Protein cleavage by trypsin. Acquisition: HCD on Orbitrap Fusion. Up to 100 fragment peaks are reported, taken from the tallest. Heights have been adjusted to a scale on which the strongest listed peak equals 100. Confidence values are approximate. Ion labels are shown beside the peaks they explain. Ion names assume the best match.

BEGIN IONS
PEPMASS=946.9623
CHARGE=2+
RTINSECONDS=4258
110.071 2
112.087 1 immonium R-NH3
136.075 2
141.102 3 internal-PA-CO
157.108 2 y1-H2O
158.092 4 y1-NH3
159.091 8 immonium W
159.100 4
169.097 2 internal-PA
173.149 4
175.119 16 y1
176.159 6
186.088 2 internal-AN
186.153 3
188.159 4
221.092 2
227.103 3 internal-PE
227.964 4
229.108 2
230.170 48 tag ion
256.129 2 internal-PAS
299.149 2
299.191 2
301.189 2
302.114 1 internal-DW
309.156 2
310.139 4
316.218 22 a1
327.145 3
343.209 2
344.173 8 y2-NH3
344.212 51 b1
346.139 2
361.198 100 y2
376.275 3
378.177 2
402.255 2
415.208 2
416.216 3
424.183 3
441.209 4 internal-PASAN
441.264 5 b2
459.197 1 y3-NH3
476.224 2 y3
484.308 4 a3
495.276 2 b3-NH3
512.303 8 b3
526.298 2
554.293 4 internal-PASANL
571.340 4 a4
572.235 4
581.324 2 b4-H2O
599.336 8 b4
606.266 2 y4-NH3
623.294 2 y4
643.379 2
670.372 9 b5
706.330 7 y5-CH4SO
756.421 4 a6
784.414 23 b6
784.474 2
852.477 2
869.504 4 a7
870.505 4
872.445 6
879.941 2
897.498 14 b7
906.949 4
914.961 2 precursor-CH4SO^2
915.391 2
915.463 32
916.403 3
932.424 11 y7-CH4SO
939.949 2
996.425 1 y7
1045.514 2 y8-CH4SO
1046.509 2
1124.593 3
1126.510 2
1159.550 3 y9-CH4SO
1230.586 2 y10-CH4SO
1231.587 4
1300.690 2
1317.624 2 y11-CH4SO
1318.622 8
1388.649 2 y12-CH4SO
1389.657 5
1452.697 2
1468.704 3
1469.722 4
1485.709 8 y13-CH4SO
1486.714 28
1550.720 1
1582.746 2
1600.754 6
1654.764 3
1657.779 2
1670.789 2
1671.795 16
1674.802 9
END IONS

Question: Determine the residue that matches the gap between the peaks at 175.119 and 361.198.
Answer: The spacing comes out at 186.079. That corresponds to tryptophan (W), residue mass 186.079.

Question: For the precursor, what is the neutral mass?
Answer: 1891.910 Da, which is the difference m/z − 1.00728 multiplied by 2.

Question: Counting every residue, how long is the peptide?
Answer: Residues: 14.

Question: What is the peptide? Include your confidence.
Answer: {"(tmt)-NPASANLPEM(ox)FDWR": "99%"}

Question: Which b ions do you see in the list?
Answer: b1, b2, b3, b4, b5, b6 and b7.

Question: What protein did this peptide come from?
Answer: LD36817p (CtsL2, Q7K0S6), residues 124 to 137.

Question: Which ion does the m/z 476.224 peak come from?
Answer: m/z 476.224, ion y3, the last 3 residues (DWR), charge 1+.